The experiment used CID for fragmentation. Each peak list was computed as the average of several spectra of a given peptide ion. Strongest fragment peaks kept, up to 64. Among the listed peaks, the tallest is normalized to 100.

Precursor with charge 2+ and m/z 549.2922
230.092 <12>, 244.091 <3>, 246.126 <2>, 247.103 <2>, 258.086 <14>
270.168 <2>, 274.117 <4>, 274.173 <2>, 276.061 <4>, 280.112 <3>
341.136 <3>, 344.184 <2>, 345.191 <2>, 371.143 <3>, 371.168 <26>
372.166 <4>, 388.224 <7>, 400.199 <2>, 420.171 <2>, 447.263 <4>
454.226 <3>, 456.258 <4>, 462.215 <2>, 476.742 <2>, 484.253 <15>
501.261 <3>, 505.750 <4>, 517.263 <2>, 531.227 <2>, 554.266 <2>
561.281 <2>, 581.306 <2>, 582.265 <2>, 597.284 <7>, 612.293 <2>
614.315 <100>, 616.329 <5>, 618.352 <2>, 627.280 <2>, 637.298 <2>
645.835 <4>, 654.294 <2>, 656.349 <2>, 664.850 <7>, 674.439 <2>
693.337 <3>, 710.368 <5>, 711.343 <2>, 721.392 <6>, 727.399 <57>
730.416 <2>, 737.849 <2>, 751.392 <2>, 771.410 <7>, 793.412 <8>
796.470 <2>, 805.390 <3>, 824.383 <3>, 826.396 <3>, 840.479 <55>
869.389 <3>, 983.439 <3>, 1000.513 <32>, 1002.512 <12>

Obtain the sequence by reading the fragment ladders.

Precursor neutral mass is 1096.570 Da (m/z 549.2922, charge state 2+).

y ladder, starting at 19.018 for water plus a proton, read from the C-terminus:
y? 388.224: +369.206 = residues not identified by this step
y? 517.263: +129.039 = E
y? 614.315: +97.052 = P
y? 727.399: +113.084 = L/I
y? 840.479: +113.080 = L/I
y? 1000.513: +160.034 = a gap consistent with C + G
From the final y ion to the whole peptide (MH+): 97.06 = P

The b-ion series, read from the N-terminus, with a start of 1.007 (one proton):
b? 258.086: +257.079 = residues not identified by this step
b? 371.168: +113.082 = L/I
b? 484.253: +113.085 = L/I
b? 581.306: +97.053 = P
b? 824.383: +243.077 = a gap consistent with D + Q, or E + N
Beyond the last b ion, up to the whole peptide (MH+, less water): 255.18 = a gap consistent with R + V

Between the cleavages of b 824.383 and y 388.224, by the precursor mass: 114.02 = N

Together the steps give P(160.034 Da)LLPEN(255.18 Da), with each open stretch written as its mass. L stands for leucine or isoleucine, which have the same mass.

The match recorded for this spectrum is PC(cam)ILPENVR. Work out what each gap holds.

- C(cam): calculated 160.031, observed 160.034
- VR: calculated 255.170, observed 255.18
Total: 1096.570 Da calculated, 1096.570 Da from the precursor.

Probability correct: 0.99
Peak labels: a2 at 230.09; int(EN) at 244.09; int(C(cam)I-CO) at 246.13; b2 at 258.09; int(C(cam)I) at 274.12; int(PEN) at 341.14; b3 at 371.17; b3 iso1 at 372.17; y3 at 388.22; int(LPEN) at 454.23; a4 at 456.26; b4 at 484.25; y4 at 517.26; b5 at 581.31; y5-NH3 at 597.28; y5 at 614.32; y6 at 727.40; b7 at 824.38; y7 at 840.48; y8 at 1000.51